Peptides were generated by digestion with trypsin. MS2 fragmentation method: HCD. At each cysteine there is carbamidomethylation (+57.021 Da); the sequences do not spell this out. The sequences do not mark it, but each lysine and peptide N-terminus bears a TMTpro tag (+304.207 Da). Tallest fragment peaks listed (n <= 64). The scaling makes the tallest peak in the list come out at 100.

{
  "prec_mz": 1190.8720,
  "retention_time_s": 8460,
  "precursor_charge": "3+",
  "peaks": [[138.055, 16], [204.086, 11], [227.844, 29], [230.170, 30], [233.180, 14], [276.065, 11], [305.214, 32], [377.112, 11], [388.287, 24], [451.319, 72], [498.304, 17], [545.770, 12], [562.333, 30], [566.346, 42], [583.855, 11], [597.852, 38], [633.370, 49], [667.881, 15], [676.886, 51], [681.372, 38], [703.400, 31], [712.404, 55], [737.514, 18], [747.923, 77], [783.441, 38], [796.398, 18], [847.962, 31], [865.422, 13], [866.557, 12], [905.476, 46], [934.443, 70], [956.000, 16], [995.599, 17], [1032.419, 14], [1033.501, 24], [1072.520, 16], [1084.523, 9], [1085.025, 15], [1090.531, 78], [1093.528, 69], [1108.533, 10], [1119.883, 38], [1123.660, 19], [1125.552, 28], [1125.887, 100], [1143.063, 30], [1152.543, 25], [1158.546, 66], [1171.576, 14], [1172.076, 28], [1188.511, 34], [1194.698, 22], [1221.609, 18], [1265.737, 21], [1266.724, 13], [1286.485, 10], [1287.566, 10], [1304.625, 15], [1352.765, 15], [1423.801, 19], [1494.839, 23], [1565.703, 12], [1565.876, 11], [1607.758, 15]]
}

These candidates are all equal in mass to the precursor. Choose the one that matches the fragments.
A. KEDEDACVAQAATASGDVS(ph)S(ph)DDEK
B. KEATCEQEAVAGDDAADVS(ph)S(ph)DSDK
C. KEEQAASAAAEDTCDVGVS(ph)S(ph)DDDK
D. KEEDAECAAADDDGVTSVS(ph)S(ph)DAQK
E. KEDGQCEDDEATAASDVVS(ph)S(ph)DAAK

C, which is KEEQAASAAAEDTCDVGVS(ph)S(ph)DDDK. Totals of matched b and y ions: 3 for A, 4 for B, 29 for C, 5 for D and 4 for E.

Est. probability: 0.99
What each peak is:
| m/z | ion |
|---|---|
| 451.319 | y1 |
| 566.346 | y2 |
| 681.372 | y3 |
| 796.398 | y4 |
| 1286.485 | y8 |
| 737.514 | b1 |
| 866.557 | b2 |
| 995.599 | b3 |
| 498.304 | b3++ |
| 1123.660 | b4 |
| 562.333 | b4++ |
| 1194.698 | b5 |
| 597.852 | b5++ |
| 1265.737 | b6 |
| 633.370 | b6++ |
| 1352.765 | b7 |
| 676.886 | b7++ |
| 1423.801 | b8 |
| 712.404 | b8++ |
| 1494.839 | b9 |
| 747.923 | b9++ |
| 1565.876 | b10 |
| 783.441 | b10++ |
| 847.962 | b11++ |
| 905.476 | b12++ |
| 956.000 | b13++ |
| 1093.528 | b15++ |
| 1143.063 | b16++ |
| 1171.576 | b17++ |
| 865.422 | y5-H3PO4 |
| 1032.419 | y6-H3PO4 |
| 1188.511 | y8-H3PO4 |
| 1287.566 | y9-H3PO4 |
| 667.881 | b7-H2O++ |
| 703.400 | b8-H2O++ |
| 1084.523 | b15-H2O++ |
| 1085.025 | b15-NH3++ |
| 276.065 | int CD |
| 377.112 | int DTC |
| 305.214 | cleaved tag |
| 1172.076 | b17++ M+1 |